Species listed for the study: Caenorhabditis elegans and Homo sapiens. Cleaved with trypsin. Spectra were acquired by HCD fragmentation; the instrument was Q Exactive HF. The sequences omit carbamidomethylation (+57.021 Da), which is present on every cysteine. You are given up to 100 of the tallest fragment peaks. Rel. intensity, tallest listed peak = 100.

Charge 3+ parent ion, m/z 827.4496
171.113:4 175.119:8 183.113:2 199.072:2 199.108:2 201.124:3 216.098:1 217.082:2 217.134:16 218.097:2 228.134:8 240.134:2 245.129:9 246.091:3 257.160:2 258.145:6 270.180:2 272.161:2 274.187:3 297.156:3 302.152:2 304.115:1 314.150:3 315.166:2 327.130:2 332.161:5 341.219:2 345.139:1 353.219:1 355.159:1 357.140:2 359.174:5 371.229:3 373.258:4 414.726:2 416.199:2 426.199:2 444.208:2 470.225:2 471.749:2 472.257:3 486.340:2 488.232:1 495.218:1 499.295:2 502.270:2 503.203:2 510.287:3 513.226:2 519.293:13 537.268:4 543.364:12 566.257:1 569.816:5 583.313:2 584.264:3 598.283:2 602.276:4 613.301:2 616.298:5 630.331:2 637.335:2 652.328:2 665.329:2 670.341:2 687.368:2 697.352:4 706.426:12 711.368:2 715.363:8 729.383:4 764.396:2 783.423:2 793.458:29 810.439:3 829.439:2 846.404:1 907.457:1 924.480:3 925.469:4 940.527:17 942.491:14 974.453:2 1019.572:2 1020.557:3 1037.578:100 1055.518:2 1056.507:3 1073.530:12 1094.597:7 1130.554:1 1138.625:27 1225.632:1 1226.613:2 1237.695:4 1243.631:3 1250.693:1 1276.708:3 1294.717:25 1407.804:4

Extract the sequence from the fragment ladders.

The precursor m/z of 827.4496 at charge 3+ translates to a neutral mass of 2479.327 Da.

Reading from the C-terminal end, the y series starts at water plus a proton (19.018):
y1 175.119: +156.101 = R
y2 274.187: +99.068 = V
y3 373.258: +99.071 = V
y4 486.340: +113.082 = L/I
y5 543.364: +57.024 = G
y6 706.426: +163.062 = Y
y7 793.458: +87.032 = S
y8 940.527: +147.069 = F
y9 1037.578: +97.051 = P
y10 1138.625: +101.047 = T
y11 1237.695: +99.070 = V
y12 1294.717: +57.022 = G
y13 1407.804: +113.087 = L/I
MH+ exceeds the last y ion by 1072.53, corresponding to a stretch of undetermined residues

b-ion ladder, read starting at the N-terminus, from a single proton (1.007):
b? 228.134: +227.127 = a mass that would fit A + R, or L/I + N, or Q + V
b? 315.166: +87.032 = S
b? 444.208: +129.042 = E
b? 602.276: +158.068 = a mass that would fit A + S, or G + T
b? 715.363: +113.087 = L/I
b? 942.491: +227.128 = a mass that would fit A + R, or L/I + N, or Q + V
b? 1073.530: +131.039 = M
b? 1243.631: +170.101 = a mass that would fit A + V, or G + L/I

That gives {227.127}SE{158.068}L{227.128}MLGVTPFSYGLVVR; these steps do not settle the rest. L stands for leucine or isoleucine, which have the same mass.

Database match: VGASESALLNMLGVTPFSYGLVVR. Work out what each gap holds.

VGA accounts for the 227.127 gap (calc. 227.127).
SA accounts for the 158.068 gap (calc. 158.069).
LN accounts for the 227.128 gap (calc. 227.127).
Calculated mass 2479.314 Da; observed 2479.327 Da.

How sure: 99%
Peak identities:
171.113	int. LG
175.119	y1
183.113	int. VT-H2O
199.072	int. SE-H2O
199.108	int. TP
201.124	int. VT
216.098	int. GAS
217.082	int. SE
217.134	int. PF-CO
218.097	int. NM-CO
228.134	b3
240.134	int. GVT-H2O
245.129	int. PF
246.091	int. NM
257.160	y2-NH3
258.145	int. GVT
270.180	int. LGV
272.161	int. SAL
274.187	y2
297.156	b4-H2O
302.152	int. MLG
304.115	int. SES
314.150	int. PFS-H2O
315.166	b4
332.161	int. PFS
341.219	int. LLN
345.139	int. GASE
359.174	int. LNM
371.229	int. LGVT
373.258	y3
416.199	int. NMLG
426.199	b5-H2O
444.208	b5
472.257	int. LLNM
486.340	y4
510.287	y9-H2O++
513.226	b6-H2O
519.293	y9++
543.364	y5
569.816	y10++
584.264	b7-H2O
602.276	b7
665.329	int. PFSYGL
687.368	a8
697.352	b8-H2O
706.426	y6
715.363	b8
793.458	y7
810.439	b9-H2O
924.480	b10-H2O
925.469	b10-NH3
940.527	y8
942.491	b10
1019.572	y9-H2O
1020.557	y9-NH3
1037.578	y9
1055.518	b11-H2O
1056.507	b11-NH3
1073.530	b11
1138.625	y10
1225.632	b13-H2O
1226.613	b13-NH3
1237.695	y11
1243.631	b13
1276.708	y12-H2O
1294.717	y12
1407.804	y13